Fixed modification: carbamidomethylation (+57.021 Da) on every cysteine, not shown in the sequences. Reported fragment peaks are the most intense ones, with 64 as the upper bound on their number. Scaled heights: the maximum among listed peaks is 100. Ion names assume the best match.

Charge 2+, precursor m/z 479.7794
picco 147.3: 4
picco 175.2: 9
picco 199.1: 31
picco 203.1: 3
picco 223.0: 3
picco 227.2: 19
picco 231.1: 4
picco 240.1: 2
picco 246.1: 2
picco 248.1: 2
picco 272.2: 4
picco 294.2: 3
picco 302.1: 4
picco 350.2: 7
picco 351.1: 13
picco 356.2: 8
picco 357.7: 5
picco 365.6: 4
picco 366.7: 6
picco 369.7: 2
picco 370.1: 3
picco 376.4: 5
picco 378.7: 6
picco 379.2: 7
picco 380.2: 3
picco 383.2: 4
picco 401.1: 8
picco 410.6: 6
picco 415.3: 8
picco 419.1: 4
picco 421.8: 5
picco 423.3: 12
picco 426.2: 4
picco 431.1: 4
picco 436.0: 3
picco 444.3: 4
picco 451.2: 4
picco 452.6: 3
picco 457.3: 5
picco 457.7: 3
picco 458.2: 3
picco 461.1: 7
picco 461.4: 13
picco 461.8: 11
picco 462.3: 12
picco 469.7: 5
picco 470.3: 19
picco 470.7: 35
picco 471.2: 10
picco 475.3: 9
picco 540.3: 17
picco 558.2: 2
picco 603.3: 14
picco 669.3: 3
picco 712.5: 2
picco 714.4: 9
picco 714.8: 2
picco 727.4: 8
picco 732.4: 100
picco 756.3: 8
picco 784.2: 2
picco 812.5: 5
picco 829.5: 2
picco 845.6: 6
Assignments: 147.3 = y1+ +K, 475.3 = y5+, 603.3 = y6+ +K, 732.4 = y7+ +E, 423.3 = y8++ +I, 227.2 = b2+ +II, 356.2 = b3+ +E, 812.5 = b8+, 457.3 = y5-H2O+, 714.4 = y7-H2O+, 199.1 = a2+, 470.7 = prec-H2O++
What it could be:
1. IIEKPSGSK (prob. 0.98)
PTMs: none | Share of listed intensity explained: 46% | Bond coverage: 5 of 8 | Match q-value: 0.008

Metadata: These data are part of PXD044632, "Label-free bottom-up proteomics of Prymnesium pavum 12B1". The biological source of the sample is Prymnesium parvum. Sample conditions: strain: 12B1; material: lyophilized cell pellet; extract: tryptic peptides (urea/SDS lysate). Enzyme used for proteolysis: trypsin. The instrument in this experiment was Orbitrap Fusion; ions were fragmented by CID. Low-resolution MS/MS; allow 0.5 m/z on fragment masses.